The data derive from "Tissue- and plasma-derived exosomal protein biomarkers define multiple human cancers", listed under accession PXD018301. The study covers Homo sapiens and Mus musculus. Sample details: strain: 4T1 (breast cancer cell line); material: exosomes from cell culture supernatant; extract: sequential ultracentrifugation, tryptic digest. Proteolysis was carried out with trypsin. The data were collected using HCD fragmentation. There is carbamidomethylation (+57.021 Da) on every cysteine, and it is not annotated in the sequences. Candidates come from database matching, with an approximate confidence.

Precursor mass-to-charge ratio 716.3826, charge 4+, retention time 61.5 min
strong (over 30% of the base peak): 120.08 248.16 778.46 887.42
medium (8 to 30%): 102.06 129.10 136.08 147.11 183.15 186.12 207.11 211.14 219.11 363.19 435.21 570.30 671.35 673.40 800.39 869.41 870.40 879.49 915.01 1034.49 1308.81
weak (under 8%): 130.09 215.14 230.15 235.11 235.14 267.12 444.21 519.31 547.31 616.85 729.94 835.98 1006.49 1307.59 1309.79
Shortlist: {"NVREATESFASDPILYRPVAVALDTK": 0.99}
Error: +3.1 ppm
Share of listed intensity explained: 94%
From protein: Pyruvate kinase PKM (Pkm, P52480)
Organism: Mus musculus
Observed mass: 2861.501 Da
Identified fragments:
* 147.11 = y1
* 248.16 = y2
* 363.19 = y3
* 547.31 = y5
* 616.85 = y11^2
* 673.40 = y12^2
* 729.94 = y13^2
* 778.46 = y14^2
* 519.31 = y14^3
* 835.98 = y15^2
* 879.49 = y16^2
* 915.01 = y17^2
* 570.30 = b5
* 671.35 = b6
* 800.39 = b7
* 887.42 = b8
* 444.21 = b8^2
* 1034.49 = b9
* 1307.59 = b12
* 129.10 = y1-H2O
* 130.09 = y1-NH3
* 230.15 = y2-H2O
* 869.41 = b8-H2O
* 870.40 = b8-NH3
* 435.21 = b8-H2O^2
* 186.12 = a2
* 1006.49 = a9
* 183.15 = int(PI-CO)
* 207.11 = int(SF-CO)
* 211.14 = int(PI)
* 219.11 = int(FA)
* 235.11 = int(SF)
* 102.06 = immonium E
* 120.08 = immonium F
* 136.08 = immonium Y